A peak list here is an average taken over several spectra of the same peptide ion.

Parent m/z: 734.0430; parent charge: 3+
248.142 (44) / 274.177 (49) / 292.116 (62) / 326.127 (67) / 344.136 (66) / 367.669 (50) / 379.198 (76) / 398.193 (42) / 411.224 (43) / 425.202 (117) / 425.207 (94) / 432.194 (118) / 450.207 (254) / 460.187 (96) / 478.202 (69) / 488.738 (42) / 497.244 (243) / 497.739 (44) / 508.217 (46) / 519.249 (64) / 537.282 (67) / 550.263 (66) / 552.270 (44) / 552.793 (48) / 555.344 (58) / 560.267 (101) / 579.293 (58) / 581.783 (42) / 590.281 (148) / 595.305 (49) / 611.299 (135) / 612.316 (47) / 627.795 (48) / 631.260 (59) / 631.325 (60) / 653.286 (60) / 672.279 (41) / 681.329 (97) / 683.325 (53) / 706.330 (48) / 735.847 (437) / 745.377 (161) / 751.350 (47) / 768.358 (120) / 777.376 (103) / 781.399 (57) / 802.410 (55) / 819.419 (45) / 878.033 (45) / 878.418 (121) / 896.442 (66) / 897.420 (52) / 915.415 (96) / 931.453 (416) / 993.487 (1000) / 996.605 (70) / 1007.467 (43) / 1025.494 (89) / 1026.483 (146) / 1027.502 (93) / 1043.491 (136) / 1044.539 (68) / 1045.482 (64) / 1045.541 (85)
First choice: HAAVGTGSSFQILWNENQLK [0.99]
Modifications: none | Intensity explained: 25% | Backbone bonds with an ion: 11 of 19 | Order not fixed by the main ion series: H1-V4, G5-T6, G7-S8, E16-L19
Ions assigned: b4 = 379.198; b6-H2O = 519.249; b6 = 537.282; y5 = 631.325; b8 = 681.329; y6 = 745.377; b9 = 768.358; b10-H2O = 897.420; b10 = 915.415; y7 = 931.453; b11-H2O = 1025.494; b19++ = 1027.502; b11 = 1043.491; y8 = 1044.539; y8 isotope = 1045.541

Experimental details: The specimen is from Zea mays. Dissociation method: CID.